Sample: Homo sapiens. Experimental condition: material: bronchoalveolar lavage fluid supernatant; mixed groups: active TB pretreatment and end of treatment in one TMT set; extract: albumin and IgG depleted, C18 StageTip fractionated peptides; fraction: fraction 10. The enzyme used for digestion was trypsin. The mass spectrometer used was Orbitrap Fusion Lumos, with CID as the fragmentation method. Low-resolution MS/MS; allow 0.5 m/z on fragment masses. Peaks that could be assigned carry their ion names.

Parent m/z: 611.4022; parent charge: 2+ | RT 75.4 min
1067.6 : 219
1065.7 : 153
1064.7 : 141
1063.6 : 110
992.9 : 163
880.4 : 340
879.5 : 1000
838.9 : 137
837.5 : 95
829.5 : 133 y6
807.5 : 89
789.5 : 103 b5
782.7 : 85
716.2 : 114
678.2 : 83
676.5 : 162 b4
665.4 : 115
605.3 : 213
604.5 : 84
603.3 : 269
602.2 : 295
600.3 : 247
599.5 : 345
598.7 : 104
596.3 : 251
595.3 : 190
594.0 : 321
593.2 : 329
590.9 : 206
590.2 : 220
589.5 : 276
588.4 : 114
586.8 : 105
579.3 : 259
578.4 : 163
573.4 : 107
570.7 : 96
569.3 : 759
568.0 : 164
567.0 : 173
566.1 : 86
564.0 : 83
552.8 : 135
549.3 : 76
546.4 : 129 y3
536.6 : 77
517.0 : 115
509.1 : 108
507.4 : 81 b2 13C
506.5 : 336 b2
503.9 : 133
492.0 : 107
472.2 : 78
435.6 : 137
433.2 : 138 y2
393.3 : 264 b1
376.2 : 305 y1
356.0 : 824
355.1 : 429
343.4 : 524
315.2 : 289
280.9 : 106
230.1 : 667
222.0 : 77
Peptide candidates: {"[TMT6plex]-YIIGIGK[TMT6plex]": "strong"}
Mods: a TMT 6/10/11-plex tag on the N-terminus and a TMT 6/10/11-plex tag on K7
Elemental formula: C53[13C]8H102N10[15N]2O13
Error: +0.0 ppm
Share of listed intensity explained: 12%
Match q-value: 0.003
Protein match: Integrin alpha-L (ITGAL, P20701)
Species: Homo sapiens